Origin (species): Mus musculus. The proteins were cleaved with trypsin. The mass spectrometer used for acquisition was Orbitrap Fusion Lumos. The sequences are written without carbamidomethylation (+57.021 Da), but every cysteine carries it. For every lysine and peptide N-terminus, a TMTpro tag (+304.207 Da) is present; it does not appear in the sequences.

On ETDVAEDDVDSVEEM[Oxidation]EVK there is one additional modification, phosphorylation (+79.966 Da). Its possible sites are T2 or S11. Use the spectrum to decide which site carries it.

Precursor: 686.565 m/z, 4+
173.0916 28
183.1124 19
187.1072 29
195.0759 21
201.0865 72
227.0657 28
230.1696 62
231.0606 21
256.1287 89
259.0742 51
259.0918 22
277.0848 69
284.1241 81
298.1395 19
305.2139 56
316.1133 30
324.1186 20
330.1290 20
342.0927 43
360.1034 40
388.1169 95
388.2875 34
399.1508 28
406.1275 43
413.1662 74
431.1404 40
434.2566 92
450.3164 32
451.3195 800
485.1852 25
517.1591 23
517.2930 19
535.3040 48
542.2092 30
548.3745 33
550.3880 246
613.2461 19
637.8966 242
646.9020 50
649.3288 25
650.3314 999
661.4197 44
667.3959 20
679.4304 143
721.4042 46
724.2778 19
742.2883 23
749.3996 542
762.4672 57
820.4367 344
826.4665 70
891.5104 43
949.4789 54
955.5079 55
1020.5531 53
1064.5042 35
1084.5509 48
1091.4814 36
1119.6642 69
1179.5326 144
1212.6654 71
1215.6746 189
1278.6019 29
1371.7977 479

S11 accounts for b3 at 650.3314, b4 at 749.3996 and b5 at 820.4367, which T2 cannot do. The answer is S11, corresponding to ETDVAEDDVDS[Phospho]VEEM[Oxidation]EVK.

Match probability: 99%
Fragment assignments:
y1	451.3195
y2	550.3880
y3	679.4304
y4	826.4665
y5	955.5079
y6	1084.5509
b1	434.2566
b2	535.3040
b3	650.3314
b4	749.3996
b5	820.4367
b6	949.4789
b7	1064.5042
b8	1179.5326
b9	1278.6019
y3-18	661.4197
y4-64	762.4672
y5-64	891.5104
y6-64	1020.5531
b2-18	517.2930
a4	721.4042
AE-28 internal	173.0916
AE internal	201.0865
DD internal	231.0606
EM[Oxidation]-18 internal	259.0742
EE internal	259.0918
EM[Oxidation] internal	277.0848
AED internal	316.1133
DDV internal	330.1290
EDD-18 internal	342.0927
EDD internal	360.1034
EEM[Oxidation]-18 internal	388.1169
EEM[Oxidation] internal	406.1275
AEDD internal	431.1404
intact tag	305.2139